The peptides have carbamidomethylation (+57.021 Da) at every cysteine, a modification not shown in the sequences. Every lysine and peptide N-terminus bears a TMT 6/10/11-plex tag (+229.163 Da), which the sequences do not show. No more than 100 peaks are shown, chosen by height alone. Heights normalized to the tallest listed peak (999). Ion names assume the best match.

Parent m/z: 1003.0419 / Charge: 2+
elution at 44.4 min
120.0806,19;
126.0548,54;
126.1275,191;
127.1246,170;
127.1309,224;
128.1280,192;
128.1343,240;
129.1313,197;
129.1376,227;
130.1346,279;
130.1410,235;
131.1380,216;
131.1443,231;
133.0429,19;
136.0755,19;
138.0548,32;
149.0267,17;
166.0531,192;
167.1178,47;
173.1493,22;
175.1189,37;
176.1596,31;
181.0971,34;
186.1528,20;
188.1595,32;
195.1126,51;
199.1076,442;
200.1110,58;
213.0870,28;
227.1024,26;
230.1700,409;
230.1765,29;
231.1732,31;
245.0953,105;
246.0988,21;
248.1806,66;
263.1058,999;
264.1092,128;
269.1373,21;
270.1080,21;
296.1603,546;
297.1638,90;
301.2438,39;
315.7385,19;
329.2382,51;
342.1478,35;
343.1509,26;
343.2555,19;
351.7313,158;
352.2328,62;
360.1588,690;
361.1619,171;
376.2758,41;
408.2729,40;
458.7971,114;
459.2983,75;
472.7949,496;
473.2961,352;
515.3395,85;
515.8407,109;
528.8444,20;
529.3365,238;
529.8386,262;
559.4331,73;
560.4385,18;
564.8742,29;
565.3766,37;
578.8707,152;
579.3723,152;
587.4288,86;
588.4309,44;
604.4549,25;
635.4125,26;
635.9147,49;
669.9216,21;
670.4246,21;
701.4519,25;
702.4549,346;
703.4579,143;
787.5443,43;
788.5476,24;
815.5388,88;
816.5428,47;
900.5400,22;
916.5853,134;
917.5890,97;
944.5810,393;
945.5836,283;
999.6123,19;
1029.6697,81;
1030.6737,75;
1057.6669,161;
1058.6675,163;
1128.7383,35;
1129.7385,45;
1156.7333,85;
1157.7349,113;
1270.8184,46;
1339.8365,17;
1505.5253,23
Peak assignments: 166.05 = y(1) +M(ox), 263.11 = y(2) +P, 360.16 = y(3) +P, 587.43 = b(1) +K, 702.45 = b(2) +D, 815.54 = b(3) +L, 944.58 = b(4) +E, 1057.67 = b(5) +I, 1156.73 = b(6) +V, 578.87 = b(6)^2, 635.41 = b(7)^2 +L, 199.11 = y(2)-CH4SO, 245.10 = y(2)-H2O, 296.16 = y(3)-CH4SO, 342.15 = y(3)-H2O, 559.43 = a(1), 787.54 = a(3), 916.59 = a(4), 1029.67 = a(5), 1128.74 = a(6), 133.04 = imm. C(cam), 230.17 = whole tag, 126.13 = tag reporter, 127.12 = tag reporter, 127.13 = tag reporter, 128.13 = tag reporter, 128.13 = tag reporter, 129.13 = tag reporter, 129.14 = tag reporter, 130.13 = tag reporter, 130.14 = tag reporter, 131.14 = tag reporter, 131.14 = tag reporter, 200.11 = y(2)-CH4SO isotope, 231.17 = whole tag isotope, 246.10 = y(2)-H2O isotope, 264.11 = y(2) isotope, 297.16 = y(3)-CH4SO isotope, 361.16 = y(3) isotope, 560.44 = a(1) isotope, 579.37 = b(6)^2 isotope, 588.43 = b(1) isotope, 703.46 = b(2) isotope, 788.55 = a(3) isotope, 816.54 = b(3) isotope, 917.59 = a(4) isotope, 945.58 = b(4) isotope, 1030.67 = a(5) isotope, 1058.67 = b(5) isotope, 1129.74 = a(6) isotope, 1157.73 = b(6) isotope
Proposed peptide: KDLEIVLCSEPPM(ox) - very strong, 99%
Formula: C82[13C]8H151N17[15N]2O27S2; Calculated monoisotopic mass: 2004.0677 Da; Precursor error: +0.8 ppm; Backbone bonds with an ion: 10 of 12; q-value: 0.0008; Protein's organism: Rattus norvegicus; Residues the ladder does not order: C8-E10

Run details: The origin of the sample is Rattus norvegicus. The peptides come from proteins digested with trypsin. MS instrument: Orbitrap Fusion | fragmentation: HCD.